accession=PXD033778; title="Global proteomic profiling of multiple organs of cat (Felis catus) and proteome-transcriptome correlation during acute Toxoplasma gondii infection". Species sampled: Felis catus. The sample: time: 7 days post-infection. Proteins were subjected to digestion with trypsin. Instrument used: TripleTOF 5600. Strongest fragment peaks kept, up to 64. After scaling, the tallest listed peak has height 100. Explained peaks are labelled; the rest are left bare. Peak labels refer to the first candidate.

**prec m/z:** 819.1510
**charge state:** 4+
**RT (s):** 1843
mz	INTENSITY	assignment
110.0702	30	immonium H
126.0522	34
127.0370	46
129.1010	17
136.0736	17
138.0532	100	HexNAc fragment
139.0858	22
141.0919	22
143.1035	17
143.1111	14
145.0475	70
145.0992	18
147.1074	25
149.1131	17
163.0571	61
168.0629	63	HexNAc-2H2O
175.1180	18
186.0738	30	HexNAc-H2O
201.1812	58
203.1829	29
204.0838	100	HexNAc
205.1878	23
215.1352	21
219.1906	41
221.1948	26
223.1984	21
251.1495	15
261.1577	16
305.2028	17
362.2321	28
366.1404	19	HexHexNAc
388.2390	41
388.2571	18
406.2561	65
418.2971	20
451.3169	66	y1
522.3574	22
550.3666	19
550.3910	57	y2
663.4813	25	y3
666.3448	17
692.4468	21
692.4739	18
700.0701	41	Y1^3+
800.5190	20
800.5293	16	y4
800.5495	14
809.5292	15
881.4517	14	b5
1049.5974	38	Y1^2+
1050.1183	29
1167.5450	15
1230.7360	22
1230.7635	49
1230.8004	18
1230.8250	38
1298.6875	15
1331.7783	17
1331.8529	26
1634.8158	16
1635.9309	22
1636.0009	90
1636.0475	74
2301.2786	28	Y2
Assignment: [iTRAQ8plex]-SMMN[Glycan:HexNAc2Hex6]LTIHLVK[iTRAQ8plex] (high)
Modified residues: an iTRAQ 8-plex tag on the N-terminus, an N-glycan of composition HexNAc2Hex6 on N4 and an iTRAQ 8-plex tag on K11
Chemical formula: C122[13C]14H233N23[15N]2O61S2
Backbone bonds with an ion: 5 of 10
Protein: VWFA domain-containing protein (COL6A6, A0ABI7ZNB0)
Residues: 828-838
Observed mass: 3272.575 Da
Order not fixed by the main ion series: S1-L5, T6-I7